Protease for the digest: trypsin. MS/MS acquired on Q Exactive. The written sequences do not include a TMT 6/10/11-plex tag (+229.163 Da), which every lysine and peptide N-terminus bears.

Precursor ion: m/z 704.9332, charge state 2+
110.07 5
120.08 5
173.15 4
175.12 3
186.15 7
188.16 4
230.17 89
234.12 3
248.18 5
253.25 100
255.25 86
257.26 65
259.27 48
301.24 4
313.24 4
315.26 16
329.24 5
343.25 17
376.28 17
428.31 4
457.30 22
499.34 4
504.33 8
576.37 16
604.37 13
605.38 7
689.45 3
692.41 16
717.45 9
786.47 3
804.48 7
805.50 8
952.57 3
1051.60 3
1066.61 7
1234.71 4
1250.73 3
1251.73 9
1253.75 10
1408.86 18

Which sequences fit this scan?
1. INFLSTQK (high)

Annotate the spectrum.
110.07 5 ?
120.08 5 immonium F
173.15 4 ?
175.12 3 ?
186.15 7 ?
188.16 4 ?
230.17 89 tag ion
234.12 3 ?
248.18 5 ?
253.25 100 ?
255.25 86 ?
257.26 65 ?
259.27 48 ?
301.24 4 ?
313.24 4 ?
315.26 16 a1
329.24 5 ?
343.25 17 b1
376.28 17 y1
428.31 4 ?
457.30 22 b2
499.34 4 ?
504.33 8 y2
576.37 16 a3
604.37 13 b3
605.38 7 y3
689.45 3 a4
692.41 16 y4
717.45 9 b4
786.47 3 b5-H2O
804.48 7 b5
805.50 8 y5
952.57 3 y6
1051.60 3 ?
1066.61 7 y7
1234.71 4 ?
1250.73 3 ?
1251.73 9 ?
1253.75 10 ?
1408.86 18 precursor

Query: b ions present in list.
b1, b2, b3, b4 and b5.